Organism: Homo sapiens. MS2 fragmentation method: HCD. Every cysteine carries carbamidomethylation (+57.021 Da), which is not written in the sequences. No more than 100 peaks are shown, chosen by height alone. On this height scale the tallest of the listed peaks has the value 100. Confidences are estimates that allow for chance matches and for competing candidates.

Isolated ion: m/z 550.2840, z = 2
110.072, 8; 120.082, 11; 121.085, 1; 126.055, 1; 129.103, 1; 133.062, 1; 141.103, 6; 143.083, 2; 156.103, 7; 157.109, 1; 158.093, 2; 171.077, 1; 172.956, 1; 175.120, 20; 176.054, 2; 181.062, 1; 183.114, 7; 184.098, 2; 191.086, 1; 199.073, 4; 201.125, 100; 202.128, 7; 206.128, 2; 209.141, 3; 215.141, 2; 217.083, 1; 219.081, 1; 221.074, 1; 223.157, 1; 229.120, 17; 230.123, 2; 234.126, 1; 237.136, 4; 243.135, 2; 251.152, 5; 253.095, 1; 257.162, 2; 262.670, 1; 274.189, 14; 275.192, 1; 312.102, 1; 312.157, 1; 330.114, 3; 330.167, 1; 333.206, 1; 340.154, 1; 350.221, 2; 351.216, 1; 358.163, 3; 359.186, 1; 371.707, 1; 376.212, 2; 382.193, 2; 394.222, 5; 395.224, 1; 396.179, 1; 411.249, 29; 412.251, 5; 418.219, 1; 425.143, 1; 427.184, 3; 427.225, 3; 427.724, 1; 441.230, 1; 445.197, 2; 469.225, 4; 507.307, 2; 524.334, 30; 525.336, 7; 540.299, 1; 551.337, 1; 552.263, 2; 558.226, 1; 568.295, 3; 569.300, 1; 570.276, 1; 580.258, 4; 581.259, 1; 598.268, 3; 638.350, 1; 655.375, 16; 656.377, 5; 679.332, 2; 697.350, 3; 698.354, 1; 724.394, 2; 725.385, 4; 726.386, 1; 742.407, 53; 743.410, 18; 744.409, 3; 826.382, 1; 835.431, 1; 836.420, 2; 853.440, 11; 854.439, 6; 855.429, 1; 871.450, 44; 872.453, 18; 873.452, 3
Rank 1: DIESMLHVR, probability 99%
Modifications: none; Chemical formula: C46H78N14O15S; Precursor mass error: +3.9 ppm; Intensity explained: 84%; Bond coverage: 7 of 8; Source protein: Raftlin-2 (RFTN2, Q52LD8); Protein's organism: Homo sapiens; Precursor neutral mass: 1098.553 Da; Order taken from the database: D1-I2
Peaks accounted for: imm H (110.072), y1-H2O (157.109), y1-NH3 (158.093), y1 (175.120), int. SM-CO (191.086), int. ES-H2O (199.073), a2 (201.125), a2 isotope (202.128), int. HV-CO (209.141), int. IE-CO (215.141), int. ES (217.083), int. SM (219.081), int. LH-CO (223.157), b2 (229.120), b2 isotope (230.123), int. HV (237.136), int. IE (243.135), int. LH (251.152), y2-NH3 (257.162), y4 2+ (262.670), y2 (274.189), y2 isotope (275.192), a3 (330.167), b3-H2O (340.154), int. LHV (350.221), b3 (358.163), y6 2+ (371.707), int. MLH (382.193), y3-NH3 (394.222), y3-NH3 isotope (395.224), y3 (411.249), y3 isotope (412.251), b4-H2O (427.184), y7-H2O 2+ (427.225), y7-H2O 2+ isotope (427.724), b4 (445.197), int. SMLH (469.225), y4-NH3 (507.307), y4 (524.334), y4 isotope (525.336), b5-H2O (558.226), y5-NH3 (638.350), y5 (655.375), y5 isotope (656.377), y6-H2O (724.394), y6-NH3 (725.385), y6-NH3 isotope (726.386), y6 (742.407), y6 isotope (743.410), y6 2nd isotope (744.409), b7 (826.382), y7-H2O (853.440), y7-H2O isotope (854.439), y7 (871.450), y7 isotope (872.453), y7 2nd isotope (873.452)